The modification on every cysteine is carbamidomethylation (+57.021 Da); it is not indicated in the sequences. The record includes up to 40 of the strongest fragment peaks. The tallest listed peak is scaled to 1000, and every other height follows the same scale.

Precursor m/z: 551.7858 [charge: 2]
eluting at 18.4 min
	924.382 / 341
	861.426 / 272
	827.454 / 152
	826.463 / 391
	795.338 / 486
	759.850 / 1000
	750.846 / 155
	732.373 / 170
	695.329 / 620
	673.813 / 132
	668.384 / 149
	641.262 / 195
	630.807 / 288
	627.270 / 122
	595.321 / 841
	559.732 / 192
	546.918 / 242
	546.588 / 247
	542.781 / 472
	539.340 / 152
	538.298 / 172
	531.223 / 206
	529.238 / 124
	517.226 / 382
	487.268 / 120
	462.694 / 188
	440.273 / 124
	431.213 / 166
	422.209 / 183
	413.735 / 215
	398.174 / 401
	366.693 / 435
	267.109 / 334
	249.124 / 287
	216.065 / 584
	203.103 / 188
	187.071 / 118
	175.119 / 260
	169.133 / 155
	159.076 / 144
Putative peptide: EFSAEVHRK
Reliability: high, 99%
Modified residues: none | Molecular formula: C48H75N15O15 | Calculated monoisotopic mass: 1101.5567 Da | Error: +0.3 ppm | Share of listed intensity explained: 17% | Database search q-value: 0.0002 | Precursor neutral mass: 1101.557 Da | Order not shown by the fragments: S3-A4, H7-K9
Interpreted peaks:
  249.124 a2
  413.735 y7 2+
  440.273 y3
  487.268 y8 2+
  539.340 y4
  542.781 parent-H2O 2+
  668.384 y5
  826.463 y7

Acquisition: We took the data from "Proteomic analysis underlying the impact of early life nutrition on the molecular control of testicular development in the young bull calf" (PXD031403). Sample: Bos taurus. The sample: material: testes parenchyma. Digestion: trypsin. Recorded with HCD fragmentation (instrument: Q Exactive).